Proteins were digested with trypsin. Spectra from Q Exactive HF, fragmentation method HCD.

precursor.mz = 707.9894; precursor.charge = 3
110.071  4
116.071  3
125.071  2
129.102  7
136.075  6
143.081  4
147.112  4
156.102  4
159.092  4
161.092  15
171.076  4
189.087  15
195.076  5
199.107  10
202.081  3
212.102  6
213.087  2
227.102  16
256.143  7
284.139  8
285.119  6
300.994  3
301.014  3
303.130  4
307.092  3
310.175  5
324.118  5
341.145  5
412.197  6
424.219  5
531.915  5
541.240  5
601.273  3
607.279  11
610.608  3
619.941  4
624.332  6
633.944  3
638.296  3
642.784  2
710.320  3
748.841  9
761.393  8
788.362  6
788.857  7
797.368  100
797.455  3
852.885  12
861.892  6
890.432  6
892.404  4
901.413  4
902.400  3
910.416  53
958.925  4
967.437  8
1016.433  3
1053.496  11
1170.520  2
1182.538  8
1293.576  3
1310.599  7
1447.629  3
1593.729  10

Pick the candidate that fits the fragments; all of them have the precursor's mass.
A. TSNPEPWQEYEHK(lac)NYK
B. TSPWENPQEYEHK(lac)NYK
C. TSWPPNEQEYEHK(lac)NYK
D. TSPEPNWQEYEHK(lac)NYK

A, peptide TSNPEPWQEYEHK(lac)NYK. For the b and y ions, the match counts are 17 for A, 12 for B, 11 for C and 12 for D.

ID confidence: strong, 90%
Ion assignments: 147.112 (y1), 310.175 (y2), 424.219 (y3), 624.332 (y4), 761.393 (y5), 890.432 (y6), 1053.496 (y7), 1182.538 (y8), 1310.599 (y9), 748.841 (y10 2+), 1593.729 (y11), 797.368 (y11 2+), 861.892 (y12 2+), 910.416 (y13 2+), 607.279 (y13 3+), 967.437 (y14 2+), 189.087 (b2), 303.130 (b3), 129.102 (y1-H2O), 1293.576 (y9-NH3), 788.362 (y11-H2O 2+), 788.857 (y11-NH3 2+), 852.885 (y12-H2O 2+), 901.413 (y13-H2O 2+), 958.925 (y14-NH3 2+), 171.076 (b2-H2O), 285.119 (b3-H2O), 161.092 (a2), 199.107 (internal PE-CO), 202.081 (internal SN), 212.102 (internal NP), 227.102 (internal PE), 256.143 (internal PW-CO), 284.139 (internal PW), 341.145 (internal NPE), 412.197 (internal PWQ), 541.240 (internal EPWQ), 638.296 (internal PEPWQ), 110.071 (imm H), 136.075 (imm Y), 159.092 (imm W)